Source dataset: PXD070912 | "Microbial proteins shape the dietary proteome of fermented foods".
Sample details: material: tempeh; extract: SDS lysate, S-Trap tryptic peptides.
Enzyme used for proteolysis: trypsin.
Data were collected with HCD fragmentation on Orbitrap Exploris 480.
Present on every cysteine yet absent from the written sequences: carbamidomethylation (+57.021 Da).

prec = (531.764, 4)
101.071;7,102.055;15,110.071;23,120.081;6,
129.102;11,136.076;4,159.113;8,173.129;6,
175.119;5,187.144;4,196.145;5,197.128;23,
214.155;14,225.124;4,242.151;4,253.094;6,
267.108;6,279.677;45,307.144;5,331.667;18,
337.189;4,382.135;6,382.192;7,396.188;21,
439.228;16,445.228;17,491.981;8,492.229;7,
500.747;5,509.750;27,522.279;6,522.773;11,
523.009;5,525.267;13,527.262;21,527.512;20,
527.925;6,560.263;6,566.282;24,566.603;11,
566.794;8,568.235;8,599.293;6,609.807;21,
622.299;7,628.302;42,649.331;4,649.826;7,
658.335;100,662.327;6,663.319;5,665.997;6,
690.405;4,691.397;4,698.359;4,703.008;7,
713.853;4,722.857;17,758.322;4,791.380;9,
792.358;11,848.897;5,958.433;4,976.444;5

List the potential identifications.
1) QLSVDHEPSIESEDIRNR: 99%

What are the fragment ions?
y_1 175.119
y_4++ 279.677
y_5++ 337.189
y_7++ 445.228
y_8++ 509.750
y_10++ 609.807
y_11++ 658.335
y_11+++ 439.228
y_12++ 722.857
y_13++ 791.380
y_13+++ 527.925
y_14++ 848.897
y_15+++ 599.293
y_16+++ 628.302
y_17+++ 665.997
b_2 242.151
y_8-H2O++ 500.747
y_11-H2O++ 649.331
y_11-NH3++ 649.826
y_12-H2O++ 713.853
b_2-NH3 225.124
b_5-H2O 525.267
b_6-H2O 662.327
b_6-H2O++ 331.667
b_7-NH3 792.358
b_7-H2O++ 396.188
b_9-NH3 976.444
a_1 101.071
a_2 214.155
precursor-H2O++++ 527.262
precursor-NH3++++ 527.512
DH internal 253.094
HE internal 267.108
DHE internal 382.135
imm(E) 102.055
imm(H) 110.071

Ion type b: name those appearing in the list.
b2.

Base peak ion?
m/z 658.335 represents y_11++, namely the last 11 residues (PSIESEDIRNR), charge 2+.